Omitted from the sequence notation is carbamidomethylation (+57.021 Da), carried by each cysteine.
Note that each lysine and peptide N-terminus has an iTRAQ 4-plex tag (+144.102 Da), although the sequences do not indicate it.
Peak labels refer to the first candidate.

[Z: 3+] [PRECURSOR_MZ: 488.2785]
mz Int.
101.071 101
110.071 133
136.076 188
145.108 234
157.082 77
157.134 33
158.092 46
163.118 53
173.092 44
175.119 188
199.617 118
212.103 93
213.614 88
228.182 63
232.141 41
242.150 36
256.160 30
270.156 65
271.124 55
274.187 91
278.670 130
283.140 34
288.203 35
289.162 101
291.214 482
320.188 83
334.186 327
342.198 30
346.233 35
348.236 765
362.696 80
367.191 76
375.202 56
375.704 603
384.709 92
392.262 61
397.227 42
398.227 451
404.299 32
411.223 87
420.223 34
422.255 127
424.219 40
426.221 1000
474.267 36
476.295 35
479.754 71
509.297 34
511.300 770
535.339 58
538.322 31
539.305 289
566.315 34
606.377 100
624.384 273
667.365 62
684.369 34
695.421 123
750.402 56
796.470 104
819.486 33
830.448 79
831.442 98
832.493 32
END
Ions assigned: 291.214: y1 | 348.236: y2 | 511.300: y3 | 624.384: y4 | 695.421: y5 | 796.470: y6 | 232.141: b1 | 289.162: b2 | 426.221: b3 | 213.614: b3^2 | 539.305: b4 | 270.156: b4^2 | 667.365: b5 | 334.186: b5^2 | 384.709: b6^2 | 420.223: b7^2 | 274.187: y1-NH3 | 750.402: b6-H2O | 375.704: b6-H2O^2 | 411.223: b7-H2O^2 | 398.227: a3 | 173.092: int TA | 242.150: int IQ | 101.071: imm Q | 110.071: imm H | 136.076: imm Y | 145.108: intact tag
Matches:
1. SGHIQTALYGK	very strong, 99%
Modifications: only the fixed ones | Elemental formula: C60[13C]6H107N17[15N]2O18 | Theoretical neutral mass: 1461.8183 Da | Error: -3.2 ppm | Matched intensity: 74% | Bonds covered: 10 of 10 | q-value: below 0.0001 | Protein match: Monoacylglycerol lipase ABHD2 (Abhd2, Q9QXM0) | Location: 75-85 | Observed mass: 1461.814 Da | Order taken from the database: none

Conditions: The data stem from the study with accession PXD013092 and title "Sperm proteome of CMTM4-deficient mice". Species sampled: Mus musculus. Sample details: material: sperm; itraq mix: Cmtm4 knockout and wild type. Proteolytic enzyme: trypsin. Instrument | Q Exactive.